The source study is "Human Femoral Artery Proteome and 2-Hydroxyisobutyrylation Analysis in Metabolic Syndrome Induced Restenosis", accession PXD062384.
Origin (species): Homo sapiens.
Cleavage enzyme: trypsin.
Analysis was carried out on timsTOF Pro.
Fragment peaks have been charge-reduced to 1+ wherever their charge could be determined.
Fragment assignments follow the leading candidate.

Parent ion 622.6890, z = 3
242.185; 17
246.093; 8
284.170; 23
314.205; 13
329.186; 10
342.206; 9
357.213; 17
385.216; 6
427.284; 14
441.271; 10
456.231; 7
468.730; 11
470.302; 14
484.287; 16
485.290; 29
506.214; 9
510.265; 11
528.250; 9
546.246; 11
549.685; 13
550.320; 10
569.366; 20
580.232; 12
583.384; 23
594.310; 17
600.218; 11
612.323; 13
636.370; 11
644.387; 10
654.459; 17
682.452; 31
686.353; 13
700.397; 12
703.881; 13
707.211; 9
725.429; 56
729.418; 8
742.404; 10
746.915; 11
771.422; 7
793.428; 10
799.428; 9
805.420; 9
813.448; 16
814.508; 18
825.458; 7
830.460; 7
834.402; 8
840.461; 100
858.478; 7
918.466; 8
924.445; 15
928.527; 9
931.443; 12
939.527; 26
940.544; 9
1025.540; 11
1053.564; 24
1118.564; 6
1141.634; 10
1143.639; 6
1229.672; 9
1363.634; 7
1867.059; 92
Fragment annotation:
284.170  y2 +HK
484.287  y4 +SI
725.429  y6 +LQ
840.461  y7 +D
939.527  y8 +V
1053.564  y9 +N
242.185  b2 +LK
357.213  b3 +D
470.302  b4 +I
583.384  b5 +I
682.452  b6 +V
1141.634  b10
746.915  y13-NH3^2+
654.459  a6
441.271  internal DIIV
Top hit: LKDIIVMNVDLQSIHK
Estimated confidence: very strong
Other possibilities: -
Modifications: none
Monoisotopic mass: 1865.0445 Da
Share of listed intensity explained: 39%
Source protein: Intermembrane lipid transfer protein VPS13C (VPS13C, Q709C8)
Protein positions: 1644-1659
Observed mass: 1865.045 Da
Stretches of unproven order: L1-K2, L11-Q12, S13-I14, H15-K16